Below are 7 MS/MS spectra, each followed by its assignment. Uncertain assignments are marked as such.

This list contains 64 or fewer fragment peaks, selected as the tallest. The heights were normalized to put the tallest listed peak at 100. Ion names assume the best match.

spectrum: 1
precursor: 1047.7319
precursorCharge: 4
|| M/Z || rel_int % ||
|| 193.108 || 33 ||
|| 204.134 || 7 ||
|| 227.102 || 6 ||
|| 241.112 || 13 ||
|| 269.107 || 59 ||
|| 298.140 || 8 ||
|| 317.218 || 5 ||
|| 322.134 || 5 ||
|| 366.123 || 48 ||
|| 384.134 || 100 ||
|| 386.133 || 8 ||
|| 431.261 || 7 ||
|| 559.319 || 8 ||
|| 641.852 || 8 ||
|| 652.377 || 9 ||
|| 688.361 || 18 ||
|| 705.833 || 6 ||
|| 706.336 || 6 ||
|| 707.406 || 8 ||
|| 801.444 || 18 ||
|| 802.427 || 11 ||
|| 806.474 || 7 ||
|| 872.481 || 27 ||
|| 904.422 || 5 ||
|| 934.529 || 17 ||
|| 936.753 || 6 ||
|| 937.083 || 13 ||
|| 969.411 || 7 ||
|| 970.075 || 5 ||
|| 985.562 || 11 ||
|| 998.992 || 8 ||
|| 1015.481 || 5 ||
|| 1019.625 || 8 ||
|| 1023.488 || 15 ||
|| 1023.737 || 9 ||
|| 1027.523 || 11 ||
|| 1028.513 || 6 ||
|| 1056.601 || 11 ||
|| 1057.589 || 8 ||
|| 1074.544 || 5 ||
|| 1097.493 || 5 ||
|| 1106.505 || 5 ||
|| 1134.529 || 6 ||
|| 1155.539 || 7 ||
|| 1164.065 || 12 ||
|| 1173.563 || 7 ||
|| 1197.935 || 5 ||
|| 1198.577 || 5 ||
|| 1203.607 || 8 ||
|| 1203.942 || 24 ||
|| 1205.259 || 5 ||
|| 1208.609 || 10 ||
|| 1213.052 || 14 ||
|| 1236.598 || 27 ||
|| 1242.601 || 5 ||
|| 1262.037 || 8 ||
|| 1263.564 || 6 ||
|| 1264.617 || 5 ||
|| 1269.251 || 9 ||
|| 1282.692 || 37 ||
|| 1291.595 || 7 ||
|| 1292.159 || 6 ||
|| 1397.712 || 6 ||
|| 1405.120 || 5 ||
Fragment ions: no assignments
Peptide: unidentified
Measured neutral mass: 4186.898 Da

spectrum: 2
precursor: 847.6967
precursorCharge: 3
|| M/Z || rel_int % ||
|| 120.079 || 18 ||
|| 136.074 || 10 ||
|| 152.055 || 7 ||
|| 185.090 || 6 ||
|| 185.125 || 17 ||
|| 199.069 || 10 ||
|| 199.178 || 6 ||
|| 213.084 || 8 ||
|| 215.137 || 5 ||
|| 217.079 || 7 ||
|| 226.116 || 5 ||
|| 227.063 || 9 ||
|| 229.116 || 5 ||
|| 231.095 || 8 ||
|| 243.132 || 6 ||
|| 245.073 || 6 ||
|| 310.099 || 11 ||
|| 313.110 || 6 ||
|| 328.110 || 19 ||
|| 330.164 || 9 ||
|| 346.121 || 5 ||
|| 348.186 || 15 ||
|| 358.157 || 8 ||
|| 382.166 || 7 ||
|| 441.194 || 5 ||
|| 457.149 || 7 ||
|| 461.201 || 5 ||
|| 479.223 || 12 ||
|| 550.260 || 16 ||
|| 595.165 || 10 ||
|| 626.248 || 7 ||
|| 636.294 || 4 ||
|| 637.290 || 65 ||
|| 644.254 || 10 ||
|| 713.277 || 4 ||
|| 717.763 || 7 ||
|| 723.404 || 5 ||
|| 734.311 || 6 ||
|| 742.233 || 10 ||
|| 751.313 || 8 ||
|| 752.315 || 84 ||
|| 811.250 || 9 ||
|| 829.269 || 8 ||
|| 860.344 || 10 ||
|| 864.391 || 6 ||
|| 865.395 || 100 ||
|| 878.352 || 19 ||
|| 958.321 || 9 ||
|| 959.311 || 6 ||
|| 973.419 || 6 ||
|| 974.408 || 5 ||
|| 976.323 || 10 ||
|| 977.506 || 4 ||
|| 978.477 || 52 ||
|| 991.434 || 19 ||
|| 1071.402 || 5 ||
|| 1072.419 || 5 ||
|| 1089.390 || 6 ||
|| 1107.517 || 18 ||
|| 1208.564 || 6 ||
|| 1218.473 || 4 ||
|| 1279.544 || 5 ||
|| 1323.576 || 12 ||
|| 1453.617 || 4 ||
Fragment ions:
185.125 y(1)
348.186 y(2)
479.223 y(3)
550.260 y(4)
637.290 y(5)
752.315 y(6)
865.395 y(7)
978.477 y(8)
1107.517 y(9)
1208.564 y(10)
1323.576 y(11)
185.090 b(2)
595.165 b(5)
742.233 b(6)
829.269 b(7)
976.323 b(8)
734.311 y(6)-H2O
382.166 b(4)-H3PO4
644.254 b(6)-H3PO4
811.250 b(7)-H2O
878.352 b(8)-H3PO4
958.321 b(8)-H2O
959.311 b(8)-NH3
991.434 b(9)-H3PO4
1071.402 b(9)-H2O
199.069 internal-DT-H2O
213.084 internal-TE-H2O
215.137 internal-IE-CO
217.079 internal-DT
227.063 internal-ED-H2O
229.116 internal-LD
231.095 internal-TE
243.132 internal-IE
245.073 internal-ED
328.110 internal-EDT-H2O
346.121 internal-EDT
358.157 internal-IED
120.079 immonium F
136.074 immonium Y
1072.419 b(9)-H2O+i
Peptide: SPS[+79.9663]QDFSFIEDTEILDSAMYR[+10.0083] [fair, 65%]; else S[+79.9663]PSQDFSFIEDTEILDSAMYR[+10.0083] [speculative, 35%]
The doubt is over which residue is modified.
Measured neutral mass: 2540.068 Da

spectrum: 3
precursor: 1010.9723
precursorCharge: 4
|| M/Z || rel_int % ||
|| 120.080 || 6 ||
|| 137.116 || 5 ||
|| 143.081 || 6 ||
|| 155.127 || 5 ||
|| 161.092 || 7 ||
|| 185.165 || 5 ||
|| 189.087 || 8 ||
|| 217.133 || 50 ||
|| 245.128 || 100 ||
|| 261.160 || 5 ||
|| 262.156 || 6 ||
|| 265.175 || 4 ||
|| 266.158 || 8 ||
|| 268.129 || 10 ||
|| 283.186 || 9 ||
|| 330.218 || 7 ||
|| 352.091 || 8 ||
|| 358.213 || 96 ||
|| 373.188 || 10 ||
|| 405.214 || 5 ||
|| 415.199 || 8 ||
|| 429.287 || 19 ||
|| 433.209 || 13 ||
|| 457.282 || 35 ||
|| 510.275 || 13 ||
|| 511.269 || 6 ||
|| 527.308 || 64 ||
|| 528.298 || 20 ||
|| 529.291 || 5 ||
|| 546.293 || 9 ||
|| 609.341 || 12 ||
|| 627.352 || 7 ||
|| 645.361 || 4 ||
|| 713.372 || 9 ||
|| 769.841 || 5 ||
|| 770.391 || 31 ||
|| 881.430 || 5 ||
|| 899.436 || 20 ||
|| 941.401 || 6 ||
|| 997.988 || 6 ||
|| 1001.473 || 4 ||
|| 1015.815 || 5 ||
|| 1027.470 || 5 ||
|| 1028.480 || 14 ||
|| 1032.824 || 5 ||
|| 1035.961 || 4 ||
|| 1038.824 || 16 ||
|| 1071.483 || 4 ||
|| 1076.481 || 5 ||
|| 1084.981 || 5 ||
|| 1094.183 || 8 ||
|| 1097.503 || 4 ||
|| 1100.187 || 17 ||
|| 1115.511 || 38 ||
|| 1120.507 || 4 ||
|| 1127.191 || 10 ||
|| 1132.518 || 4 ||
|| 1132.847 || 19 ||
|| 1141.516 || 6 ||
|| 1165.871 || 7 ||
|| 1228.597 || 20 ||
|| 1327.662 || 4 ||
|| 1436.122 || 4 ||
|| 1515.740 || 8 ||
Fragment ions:
155.127 y(1)
283.186 y(2)
527.308 y(4)
713.372 y(6)
770.391 y(7)
899.436 y(8)
1028.480 y(9)
1115.511 y(10)
1228.597 y(11)
1327.662 y(12)
1515.740 y(14)
997.988 y(18)²⁺
1015.815 y(27)³⁺
1071.483 y(28)³⁺
1132.847 y(30)³⁺
1165.871 y(31)³⁺
189.087 b(2)
433.209 b(4)
546.293 b(5)
645.361 b(6)
137.116 y(1)-H2O
265.175 y(2)-H2O
266.158 y(2)-NH3
1097.503 y(10)-H2O
268.129 b(3)-H2O
415.199 b(4)-H2O
627.352 b(6)-H2O
161.092 a(2)
405.214 a(4)
217.133 internal-PF-CO
245.128 internal-PF
261.160 internal-FI
352.091 internal-PSS[+79.9663]
358.213 internal-PFI
373.188 internal-PFQ
457.282 internal-PFIV
120.080 immonium F
Peptide: STPFIVPSS[+79.9663]PTEQEGR[+10.0083]QDK[+8.0142]PMDTSVLSEEGGEPFQK[+8.0142] [tentative, 60%]; else STPFIVPS[+79.9663]SPTEQEGR[+10.0083]QDK[+8.0142]PMDTSVLSEEGGEPFQK[+8.0142] [speculative, 15%]; else STPFIVPSSPTEQEGR[+10.0083]QDK[+8.0142]PMDTS[+79.9663]VLSEEGGEPFQK[+8.0142] [speculative, 10%]
The doubt is over which residue is modified.
Measured neutral mass: 4039.860 Da

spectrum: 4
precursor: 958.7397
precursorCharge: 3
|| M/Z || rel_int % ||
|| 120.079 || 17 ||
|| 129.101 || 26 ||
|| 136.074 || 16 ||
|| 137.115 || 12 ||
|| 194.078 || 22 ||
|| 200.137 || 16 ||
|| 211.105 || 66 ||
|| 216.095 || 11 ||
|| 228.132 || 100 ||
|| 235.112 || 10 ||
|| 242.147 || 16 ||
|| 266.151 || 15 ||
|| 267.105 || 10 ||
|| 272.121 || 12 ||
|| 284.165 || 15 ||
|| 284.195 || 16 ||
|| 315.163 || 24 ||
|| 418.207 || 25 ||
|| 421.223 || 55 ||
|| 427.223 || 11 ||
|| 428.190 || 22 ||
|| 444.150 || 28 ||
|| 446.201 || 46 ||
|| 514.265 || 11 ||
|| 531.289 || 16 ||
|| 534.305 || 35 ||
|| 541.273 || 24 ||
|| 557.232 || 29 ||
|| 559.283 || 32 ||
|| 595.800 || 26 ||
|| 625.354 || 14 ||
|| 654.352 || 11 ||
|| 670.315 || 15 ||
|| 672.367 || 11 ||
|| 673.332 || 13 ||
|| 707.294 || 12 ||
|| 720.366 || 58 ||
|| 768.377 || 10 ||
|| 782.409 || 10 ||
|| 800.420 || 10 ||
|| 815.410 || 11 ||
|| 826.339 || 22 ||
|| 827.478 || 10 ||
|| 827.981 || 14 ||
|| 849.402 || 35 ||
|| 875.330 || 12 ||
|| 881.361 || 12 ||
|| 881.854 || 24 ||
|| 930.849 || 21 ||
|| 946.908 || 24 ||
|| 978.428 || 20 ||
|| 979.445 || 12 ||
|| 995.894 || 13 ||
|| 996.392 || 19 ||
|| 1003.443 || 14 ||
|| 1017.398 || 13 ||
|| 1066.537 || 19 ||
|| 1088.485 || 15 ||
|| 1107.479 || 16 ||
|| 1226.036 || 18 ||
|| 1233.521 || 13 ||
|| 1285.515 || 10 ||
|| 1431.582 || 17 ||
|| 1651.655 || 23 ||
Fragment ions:
284.165 y(2)
421.223 y(3)
534.305 y(4)
720.366 y(6)
849.402 y(7)
1107.479 y(9)
228.132 b(2)
315.163 b(3)
673.332 b(7)
137.115 y(1)-H2O
266.151 y(2)-H2O
1233.521 y(11)-H3PO4
875.330 y(15)-H3PO4²⁺
995.894 y(17)-H3PO4²⁺
211.105 b(2)-NH3
200.137 a(2)
216.095 internal-QS
242.147 internal-LQ
267.105 internal-HE
284.195 internal-GLI
136.074 immonium Y
996.392 y(17)-H3PO4²⁺+i
Peptide: VQSGMGLILQGYES[+79.9663]GS[+79.9663]EEEGEIHEK[+8.0142] [good, 90%]; else VQSGMGLILQGY[+79.9663]ESGS[+79.9663]EEEGEIHEK[+8.0142] [speculative, 5%]
The doubt is over which residue is modified.
Modifications: phosphorylation on S14, phosphorylation on S16 and a heavy SILAC label on K25 | Explained intensity: 44% | Measured neutral mass: 2873.197 Da

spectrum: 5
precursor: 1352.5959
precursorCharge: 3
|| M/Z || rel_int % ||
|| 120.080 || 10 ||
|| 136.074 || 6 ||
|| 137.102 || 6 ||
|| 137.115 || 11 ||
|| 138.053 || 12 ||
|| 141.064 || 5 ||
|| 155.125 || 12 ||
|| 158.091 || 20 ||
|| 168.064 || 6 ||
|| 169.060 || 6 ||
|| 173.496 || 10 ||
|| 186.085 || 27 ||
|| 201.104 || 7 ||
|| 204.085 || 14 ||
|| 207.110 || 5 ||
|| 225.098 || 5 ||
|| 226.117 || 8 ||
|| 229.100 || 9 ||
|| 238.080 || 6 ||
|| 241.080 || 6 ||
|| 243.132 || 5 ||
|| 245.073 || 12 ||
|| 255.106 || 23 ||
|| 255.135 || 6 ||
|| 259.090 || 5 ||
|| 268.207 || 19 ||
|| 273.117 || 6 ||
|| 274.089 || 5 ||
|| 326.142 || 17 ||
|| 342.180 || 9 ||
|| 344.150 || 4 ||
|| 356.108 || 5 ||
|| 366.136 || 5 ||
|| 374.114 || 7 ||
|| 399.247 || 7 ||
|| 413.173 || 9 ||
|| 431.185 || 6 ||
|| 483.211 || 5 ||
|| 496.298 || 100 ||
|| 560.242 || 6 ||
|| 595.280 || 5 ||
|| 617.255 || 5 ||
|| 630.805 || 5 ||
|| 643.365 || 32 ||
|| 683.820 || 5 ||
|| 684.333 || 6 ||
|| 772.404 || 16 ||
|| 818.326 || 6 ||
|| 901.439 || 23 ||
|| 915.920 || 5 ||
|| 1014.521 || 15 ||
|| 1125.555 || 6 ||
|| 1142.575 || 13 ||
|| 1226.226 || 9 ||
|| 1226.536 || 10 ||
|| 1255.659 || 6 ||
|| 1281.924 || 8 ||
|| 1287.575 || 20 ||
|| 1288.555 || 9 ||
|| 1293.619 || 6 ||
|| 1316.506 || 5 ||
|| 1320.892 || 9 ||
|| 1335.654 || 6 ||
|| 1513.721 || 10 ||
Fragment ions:
155.125 y(1)
268.207 y(2)
399.247 y(3)
496.298 y(4)
643.365 y(5)
772.404 y(6)
901.439 y(7)
1014.521 y(8)
1142.575 y(9)
1255.659 y(10)
1513.721 y(12)
186.085 b(2)
273.117 b(3)
344.150 b(4)
431.185 b(5)
137.115 y(1)-H2O
1125.555 y(9)-NH3
684.333 y(11)-NH3²⁺
169.060 b(2)-NH3
255.106 b(3)-H2O
326.142 b(4)-H2O
413.173 b(5)-H2O
560.242 b(6)-H2O
818.326 b(8)-NH3
158.091 a(2)
201.104 internal-PM-CO
229.100 internal-PM
241.080 internal-EE-H2O
243.132 internal-EL
245.073 internal-ED
259.090 internal-EE
342.180 internal-PML
356.108 internal-EDE-H2O
374.114 internal-EDE
120.080 immonium F
Peptide: NASASFQELEDK[+8.0142]K[+8.0142]ELS[+79.9663]EES[+79.9663]EDEELQLEEFPMLK[+8.0142] [good, 95%]
Modifications: a heavy SILAC label on K12, a heavy SILAC label on K13, phosphorylation on S16, phosphorylation on S19 and a heavy SILAC label on K33 | Explained intensity: 69% | Measured neutral mass: 4054.766 Da

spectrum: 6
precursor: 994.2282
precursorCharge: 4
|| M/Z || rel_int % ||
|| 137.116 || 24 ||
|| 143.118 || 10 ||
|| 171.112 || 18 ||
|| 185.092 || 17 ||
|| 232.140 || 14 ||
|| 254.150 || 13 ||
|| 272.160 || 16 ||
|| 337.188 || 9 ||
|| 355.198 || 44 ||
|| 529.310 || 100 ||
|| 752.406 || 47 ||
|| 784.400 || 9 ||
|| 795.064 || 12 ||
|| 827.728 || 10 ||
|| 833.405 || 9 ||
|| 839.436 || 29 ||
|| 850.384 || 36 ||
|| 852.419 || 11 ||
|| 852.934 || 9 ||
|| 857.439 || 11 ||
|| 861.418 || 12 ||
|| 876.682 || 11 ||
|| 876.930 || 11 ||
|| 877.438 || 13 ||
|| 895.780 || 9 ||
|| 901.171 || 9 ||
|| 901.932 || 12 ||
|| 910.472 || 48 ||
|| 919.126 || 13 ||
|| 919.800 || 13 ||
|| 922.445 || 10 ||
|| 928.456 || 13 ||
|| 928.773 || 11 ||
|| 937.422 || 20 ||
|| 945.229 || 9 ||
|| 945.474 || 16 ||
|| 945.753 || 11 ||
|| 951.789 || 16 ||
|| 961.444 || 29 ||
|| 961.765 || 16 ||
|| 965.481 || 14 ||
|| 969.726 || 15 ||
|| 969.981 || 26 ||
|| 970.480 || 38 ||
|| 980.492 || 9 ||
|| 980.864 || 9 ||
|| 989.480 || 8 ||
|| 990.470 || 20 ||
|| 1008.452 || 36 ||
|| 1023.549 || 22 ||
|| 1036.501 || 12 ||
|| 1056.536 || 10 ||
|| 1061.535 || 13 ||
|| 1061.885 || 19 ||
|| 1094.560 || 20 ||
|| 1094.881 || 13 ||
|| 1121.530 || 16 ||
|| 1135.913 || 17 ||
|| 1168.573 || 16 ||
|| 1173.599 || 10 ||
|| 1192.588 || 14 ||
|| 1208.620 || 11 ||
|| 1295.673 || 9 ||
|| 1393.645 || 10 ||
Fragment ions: no assignments
Peptide: no peptide assigned
Measured neutral mass: 3972.884 Da

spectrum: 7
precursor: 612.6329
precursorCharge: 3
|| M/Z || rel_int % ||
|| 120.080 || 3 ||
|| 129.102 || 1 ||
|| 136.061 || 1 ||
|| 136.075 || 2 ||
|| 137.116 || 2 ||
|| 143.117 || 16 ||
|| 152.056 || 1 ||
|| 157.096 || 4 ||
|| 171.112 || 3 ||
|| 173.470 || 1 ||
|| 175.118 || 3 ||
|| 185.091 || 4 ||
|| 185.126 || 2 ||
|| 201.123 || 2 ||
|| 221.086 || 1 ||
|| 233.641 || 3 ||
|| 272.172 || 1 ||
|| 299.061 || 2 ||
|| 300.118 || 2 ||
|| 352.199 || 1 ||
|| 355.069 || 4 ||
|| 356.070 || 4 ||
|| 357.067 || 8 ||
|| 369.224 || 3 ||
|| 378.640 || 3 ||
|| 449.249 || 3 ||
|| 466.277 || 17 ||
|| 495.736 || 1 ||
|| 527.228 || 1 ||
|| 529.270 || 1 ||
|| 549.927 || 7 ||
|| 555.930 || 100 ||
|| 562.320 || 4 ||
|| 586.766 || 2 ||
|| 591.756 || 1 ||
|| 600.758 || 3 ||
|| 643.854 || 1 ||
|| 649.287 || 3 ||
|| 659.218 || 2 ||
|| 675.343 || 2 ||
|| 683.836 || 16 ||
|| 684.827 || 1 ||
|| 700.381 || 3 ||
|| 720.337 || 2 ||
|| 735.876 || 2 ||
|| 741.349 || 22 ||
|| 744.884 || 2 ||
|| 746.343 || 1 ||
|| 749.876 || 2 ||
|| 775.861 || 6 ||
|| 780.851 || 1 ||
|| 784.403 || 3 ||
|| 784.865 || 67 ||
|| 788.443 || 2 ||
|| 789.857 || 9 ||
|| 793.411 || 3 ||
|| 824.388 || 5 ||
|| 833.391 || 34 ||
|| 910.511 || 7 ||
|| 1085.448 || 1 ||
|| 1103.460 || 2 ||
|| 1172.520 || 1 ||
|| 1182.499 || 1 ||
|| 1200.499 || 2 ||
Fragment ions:
175.118 y(1)
272.172 y(2)
369.224 y(3)
466.277 y(4)
233.641 y(4)²⁺
700.381 y(6)
910.511 y(8)
562.320 y(10)²⁺
683.836 y(11)²⁺
741.349 y(12)²⁺
784.865 y(13)²⁺
833.391 y(14)²⁺
555.930 y(14)³⁺
171.112 b(2)
352.199 y(3)-NH3
449.249 y(4)-NH3
775.861 y(13)-H2O²⁺
824.388 y(14)-H2O²⁺
143.117 a(2)
157.096 internal-PS-CO
185.091 internal-PS
201.123 internal-LS
300.118 internal-PSD
120.080 immonium F
136.075 immonium Y
Peptide: GLPSDY[+79.9663]GRPLSFPPPR [fair, 80%]; else GLPS[+79.9663]DYGRPLSFPPPR [speculative, 15%]
The doubt is over which residue is modified.
Measured neutral mass: 1834.877 Da

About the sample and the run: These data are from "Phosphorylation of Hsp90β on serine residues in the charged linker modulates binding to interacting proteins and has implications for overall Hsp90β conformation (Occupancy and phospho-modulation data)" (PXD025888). The sample is from Homo sapiens. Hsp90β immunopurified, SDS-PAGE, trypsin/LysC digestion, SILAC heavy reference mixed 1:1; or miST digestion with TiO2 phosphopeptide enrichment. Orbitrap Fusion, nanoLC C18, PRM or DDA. The instrument in this experiment was Orbitrap Fusion.